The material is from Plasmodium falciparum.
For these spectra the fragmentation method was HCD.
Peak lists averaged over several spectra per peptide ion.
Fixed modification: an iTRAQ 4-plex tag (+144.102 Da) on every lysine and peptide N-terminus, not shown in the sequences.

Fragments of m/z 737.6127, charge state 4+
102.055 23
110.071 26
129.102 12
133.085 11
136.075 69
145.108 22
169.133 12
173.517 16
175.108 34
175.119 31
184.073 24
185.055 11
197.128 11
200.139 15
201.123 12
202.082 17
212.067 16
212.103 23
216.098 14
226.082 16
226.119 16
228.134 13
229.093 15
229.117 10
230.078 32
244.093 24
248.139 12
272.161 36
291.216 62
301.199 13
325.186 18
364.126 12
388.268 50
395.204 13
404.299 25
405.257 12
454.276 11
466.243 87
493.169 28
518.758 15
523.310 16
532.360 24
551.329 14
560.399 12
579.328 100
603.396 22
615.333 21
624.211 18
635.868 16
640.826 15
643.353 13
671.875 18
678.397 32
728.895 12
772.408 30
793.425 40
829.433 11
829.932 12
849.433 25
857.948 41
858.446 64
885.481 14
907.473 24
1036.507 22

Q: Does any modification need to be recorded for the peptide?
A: Yes, the following: phosphorylation on S15.

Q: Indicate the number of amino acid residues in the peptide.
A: A total of 23 residues.

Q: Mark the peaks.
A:
| m/z | ion |
|---|---|
| 175.119 | y1 +R |
| 560.399 | y3 +IK |
| 523.310 | y7^2 |
| 395.204 | b2 +SY |
| 466.243 | b3 +A |
| 579.328 | b4 +L |
| 678.397 | b5 +V |
| 793.425 | b6 +D |
| 907.473 | b7 +N |
| 1036.507 | b8 +E |
| 615.333 | y9-98^2 |
| 671.875 | y10-98^2 |
| 728.895 | y11-98^2 |
| 772.408 | y12-98^2 |
| 829.433 | y13-98^2 |
| 857.948 | y14-98^2 |
| 551.329 | a4 |
| 102.055 | E immonium |
| 136.075 | Y immonium |
| 145.108 | whole tag |
| 829.932 | y13-98^2 iso1 |
| 858.446 | y14-98^2 iso1 |

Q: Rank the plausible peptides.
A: SYALVDNEVGNSNIS(ph)DEENIIKR (very strong)

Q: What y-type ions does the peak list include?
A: y1, y3 and y7.

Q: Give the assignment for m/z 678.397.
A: The ion at m/z 678.397 is b5, corresponding to the first 5 residues (SYALV), charge 1+.

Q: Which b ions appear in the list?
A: b2, b3, b4, b5, b6, b7 and b8.